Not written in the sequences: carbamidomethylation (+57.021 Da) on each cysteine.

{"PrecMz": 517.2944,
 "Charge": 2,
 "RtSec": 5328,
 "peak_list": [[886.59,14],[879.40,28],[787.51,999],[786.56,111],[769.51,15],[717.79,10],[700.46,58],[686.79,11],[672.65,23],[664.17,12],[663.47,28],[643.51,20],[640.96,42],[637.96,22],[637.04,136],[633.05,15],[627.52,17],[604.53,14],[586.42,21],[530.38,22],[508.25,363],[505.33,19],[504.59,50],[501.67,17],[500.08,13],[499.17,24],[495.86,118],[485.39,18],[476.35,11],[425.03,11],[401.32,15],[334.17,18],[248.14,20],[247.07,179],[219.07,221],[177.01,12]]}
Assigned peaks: 787.51 = y7, 508.25 = p-H2O++, 219.07 = a2, 247.07 = b2, 700.46 = y6, 879.40 = b8, 530.38 = y4
What it could be:
* FVSGLEFVK(+8.01) (high, 99%)
Modified residues: a heavy SILAC label on K9; Monoisotopic mass: 1032.5735 Da; Precursor error: +0.7 ppm; Share of listed intensity explained: 69%; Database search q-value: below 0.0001; Species: Staphylococcus aureus

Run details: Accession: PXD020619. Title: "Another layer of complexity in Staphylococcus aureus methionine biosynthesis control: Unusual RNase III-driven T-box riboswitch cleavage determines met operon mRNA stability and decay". The sample comes from Staphylococcus aureus subsp. aureus str. Newman. Digestion was done with trypsin. Fragmentation used: CID. The fragment scans are low resolution (about ±0.5 m/z).